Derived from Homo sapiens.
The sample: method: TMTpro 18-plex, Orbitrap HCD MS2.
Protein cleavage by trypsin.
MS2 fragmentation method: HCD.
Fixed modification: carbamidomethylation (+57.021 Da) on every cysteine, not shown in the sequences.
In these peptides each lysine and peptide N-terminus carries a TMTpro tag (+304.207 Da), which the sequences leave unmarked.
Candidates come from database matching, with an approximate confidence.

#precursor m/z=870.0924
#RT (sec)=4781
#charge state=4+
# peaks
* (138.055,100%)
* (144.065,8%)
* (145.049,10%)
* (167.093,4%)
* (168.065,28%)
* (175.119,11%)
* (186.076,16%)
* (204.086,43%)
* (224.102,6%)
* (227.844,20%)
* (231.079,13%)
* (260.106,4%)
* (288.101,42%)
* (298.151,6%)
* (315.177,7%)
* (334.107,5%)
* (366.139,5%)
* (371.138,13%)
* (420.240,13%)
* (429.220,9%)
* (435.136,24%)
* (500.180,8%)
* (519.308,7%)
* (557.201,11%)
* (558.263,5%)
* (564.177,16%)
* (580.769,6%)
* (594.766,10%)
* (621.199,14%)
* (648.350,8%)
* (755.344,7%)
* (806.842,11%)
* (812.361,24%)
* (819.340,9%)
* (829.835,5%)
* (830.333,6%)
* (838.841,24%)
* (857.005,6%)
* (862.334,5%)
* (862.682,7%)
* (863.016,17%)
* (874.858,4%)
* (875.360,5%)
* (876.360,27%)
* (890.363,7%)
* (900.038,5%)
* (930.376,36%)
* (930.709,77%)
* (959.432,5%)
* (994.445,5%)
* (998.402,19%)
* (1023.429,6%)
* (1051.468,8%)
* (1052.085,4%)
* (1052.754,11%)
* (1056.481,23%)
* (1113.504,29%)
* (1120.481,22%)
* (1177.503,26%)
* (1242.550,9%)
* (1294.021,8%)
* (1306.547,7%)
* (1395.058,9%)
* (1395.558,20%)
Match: unknown